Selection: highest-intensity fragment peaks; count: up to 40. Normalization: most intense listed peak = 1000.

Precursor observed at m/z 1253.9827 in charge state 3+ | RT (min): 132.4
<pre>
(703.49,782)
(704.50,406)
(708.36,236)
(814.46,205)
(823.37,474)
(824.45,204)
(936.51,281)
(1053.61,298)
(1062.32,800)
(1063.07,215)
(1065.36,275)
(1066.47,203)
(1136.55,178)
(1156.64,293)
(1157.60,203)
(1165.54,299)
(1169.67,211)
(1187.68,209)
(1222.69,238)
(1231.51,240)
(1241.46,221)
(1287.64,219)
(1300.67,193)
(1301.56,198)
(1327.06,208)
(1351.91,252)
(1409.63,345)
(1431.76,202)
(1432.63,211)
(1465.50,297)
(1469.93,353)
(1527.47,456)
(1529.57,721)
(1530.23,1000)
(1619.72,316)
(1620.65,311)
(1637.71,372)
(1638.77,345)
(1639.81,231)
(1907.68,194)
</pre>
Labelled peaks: 703.49: y4; 1187.68: y8; 1300.67: y9 +I; 1431.76: y10 +M; 1062.32: y17²⁺; 708.36: b4; 823.37: b5 +D; 936.51: b6 +I; 1065.36: b7 +E; 1136.55: b8 +A; 1637.71: b13; 1351.91: b23²⁺; 1465.50: b25²⁺ +NL; 1529.57: b26²⁺ +Q; 814.46: y5-NH3; 1619.72: b13-H2O; 1165.54: b20²⁺ or a9; 704.50: y4 iso1; 824.45: b5 iso1; 1066.47: b7 iso1; 1301.56: y9 iso1; 1432.63: y10 iso1; 1620.65: b13-H2O iso1; 1638.77: b13 iso1
Proposed peptide: (+229.16)-SLYDDIEAGETTLPGDAIHTMIENLQPETK(+229.16) (90%)
Modifications: a TMT 6/10/11-plex tag on the N-terminus and a TMT 6/10/11-plex tag on K30 | Formula: C158[13C]8H265N37[15N]2O57S | Calculated monoisotopic mass: 3758.8966 Da | Mass error: +7.9 ppm | Intensity explained: 62% | Backbone bonds with an ion: 12 of 29 | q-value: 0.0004 | Source protein: Collagen alpha-1(XII) chain (Col12a1, Q60847) | Protein positions: 941-970 | Residues the ladder does not order: S1-D4, G9-L13, P14-T20, N24-L25, P27-K30

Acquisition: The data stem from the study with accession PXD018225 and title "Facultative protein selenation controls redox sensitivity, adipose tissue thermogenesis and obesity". The sample originates from Mus musculus. The enzyme used for digestion was trypsin. The peptide ions were fragmented by CID; the mass spectrometer was LTQ Orbitrap Velos. Expect fragment mass errors of up to 0.5 m/z.